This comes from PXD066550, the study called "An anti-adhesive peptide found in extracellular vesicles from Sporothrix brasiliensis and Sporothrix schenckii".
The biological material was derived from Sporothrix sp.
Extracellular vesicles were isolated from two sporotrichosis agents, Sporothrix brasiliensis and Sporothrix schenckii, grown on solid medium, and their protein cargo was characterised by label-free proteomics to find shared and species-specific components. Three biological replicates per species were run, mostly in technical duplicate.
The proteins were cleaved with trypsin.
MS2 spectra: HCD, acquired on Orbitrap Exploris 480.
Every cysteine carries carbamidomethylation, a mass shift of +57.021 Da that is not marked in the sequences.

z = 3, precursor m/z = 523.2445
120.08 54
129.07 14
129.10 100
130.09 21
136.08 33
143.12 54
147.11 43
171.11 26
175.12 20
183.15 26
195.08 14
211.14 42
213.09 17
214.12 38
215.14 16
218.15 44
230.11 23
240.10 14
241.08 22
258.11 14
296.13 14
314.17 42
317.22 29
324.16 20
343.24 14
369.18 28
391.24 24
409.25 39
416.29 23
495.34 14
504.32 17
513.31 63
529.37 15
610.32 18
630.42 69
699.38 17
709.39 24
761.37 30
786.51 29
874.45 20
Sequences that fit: {"NEQYLAYTTHDGR": "60%", "GLALTGWDVMM[+15.9949]DDK": "5%"}
More than one peptide fits the precursor and some of the fragments.
Precursor neutral mass: 1566.712 Da
Matched peaks (best match):
y1+: 175.12
immonium Y: 136.08